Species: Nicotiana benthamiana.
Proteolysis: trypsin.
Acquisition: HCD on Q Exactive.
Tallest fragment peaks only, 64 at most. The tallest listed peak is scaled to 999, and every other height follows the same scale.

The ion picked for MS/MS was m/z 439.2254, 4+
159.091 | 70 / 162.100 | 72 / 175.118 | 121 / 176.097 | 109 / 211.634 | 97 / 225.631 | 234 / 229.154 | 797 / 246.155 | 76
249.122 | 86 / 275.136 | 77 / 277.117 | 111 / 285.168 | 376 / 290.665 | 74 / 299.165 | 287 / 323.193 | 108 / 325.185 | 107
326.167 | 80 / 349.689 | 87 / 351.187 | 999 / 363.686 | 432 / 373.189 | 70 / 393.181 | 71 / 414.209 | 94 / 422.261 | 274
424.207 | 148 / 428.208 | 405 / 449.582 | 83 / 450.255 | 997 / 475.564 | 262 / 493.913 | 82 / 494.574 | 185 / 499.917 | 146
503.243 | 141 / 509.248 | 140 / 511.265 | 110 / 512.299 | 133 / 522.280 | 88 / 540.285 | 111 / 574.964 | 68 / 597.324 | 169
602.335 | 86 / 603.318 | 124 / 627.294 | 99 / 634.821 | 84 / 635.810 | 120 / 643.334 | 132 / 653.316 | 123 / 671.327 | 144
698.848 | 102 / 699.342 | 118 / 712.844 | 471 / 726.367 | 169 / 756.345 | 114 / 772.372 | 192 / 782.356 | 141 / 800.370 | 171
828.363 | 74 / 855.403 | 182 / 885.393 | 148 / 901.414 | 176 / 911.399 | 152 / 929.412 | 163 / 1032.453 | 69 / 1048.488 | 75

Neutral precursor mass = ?
1752.872 Da, the result of (m/z minus 1.00728) times 4.

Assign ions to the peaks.
- y2 +PL, 229.154
- b3 +RGH, 351.187
- b3++, 176.097
- b4 +V, 450.255
- b4++, 225.631
- b5 +F, 597.324
- b5++, 299.165
- b6 +E, 726.367
- b6++, 363.686
- b7 +E, 855.403
- b7++, 428.208
- b10++ +MQR, 635.810
- b10+++, 424.207
- b12++ +PG, 712.844
- b12+++, 475.564
- b13+++ +T, 509.248
- b10-NH3++, 627.294
- a3, 323.193
- a4, 422.261
- internal-FE-CO, 249.122
- internal-FE, 277.117
- internal-QR, 285.168

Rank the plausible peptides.
RGHVFEEMQRPGTPL
Probability correct: 99%
Lower-ranked matches: none close

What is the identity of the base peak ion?
m/z 351.187 is due to b3, that is, the first 3 residues (RGH), charge 1+.

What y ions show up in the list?
y2.

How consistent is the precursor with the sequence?
The computed m/z is 439.2255; the error is therefore -0.3 ppm.

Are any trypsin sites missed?
1, located after R1.